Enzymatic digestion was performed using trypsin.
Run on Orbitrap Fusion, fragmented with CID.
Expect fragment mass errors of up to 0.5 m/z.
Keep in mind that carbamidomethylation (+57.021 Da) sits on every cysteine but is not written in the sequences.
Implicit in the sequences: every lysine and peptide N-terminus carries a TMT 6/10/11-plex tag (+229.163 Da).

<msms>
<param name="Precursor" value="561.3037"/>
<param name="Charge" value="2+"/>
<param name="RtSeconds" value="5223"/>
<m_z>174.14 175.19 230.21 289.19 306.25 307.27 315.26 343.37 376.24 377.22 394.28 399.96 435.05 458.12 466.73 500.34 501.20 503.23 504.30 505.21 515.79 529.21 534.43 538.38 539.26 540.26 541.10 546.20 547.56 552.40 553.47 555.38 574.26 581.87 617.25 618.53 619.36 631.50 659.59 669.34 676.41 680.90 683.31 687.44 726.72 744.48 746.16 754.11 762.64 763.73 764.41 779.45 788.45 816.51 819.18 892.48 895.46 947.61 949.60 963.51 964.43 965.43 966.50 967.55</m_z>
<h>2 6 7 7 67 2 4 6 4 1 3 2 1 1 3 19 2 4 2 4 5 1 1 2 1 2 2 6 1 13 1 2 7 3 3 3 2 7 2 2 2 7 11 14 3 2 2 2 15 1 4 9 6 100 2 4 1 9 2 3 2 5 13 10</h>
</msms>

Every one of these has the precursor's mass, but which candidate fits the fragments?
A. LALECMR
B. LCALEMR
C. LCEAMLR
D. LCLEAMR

Option: B; peptide: LCALEMR. How many b and y ions does each candidate match? 6 for A, 11 for B, 6 for C and 9 for D.

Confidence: 98%
Assignments: 175.19 is y1 | 289.19 is y2-NH3 | 306.25 is y2 | 315.26 is a1 | 343.37 is b1 | 503.23 is b2 | 504.30 is b2 13C | 552.40 is p-H2O++ | 574.26 is b3 | 687.44 is b4 | 779.45 is y6 | 816.51 is b5 | 947.61 is b6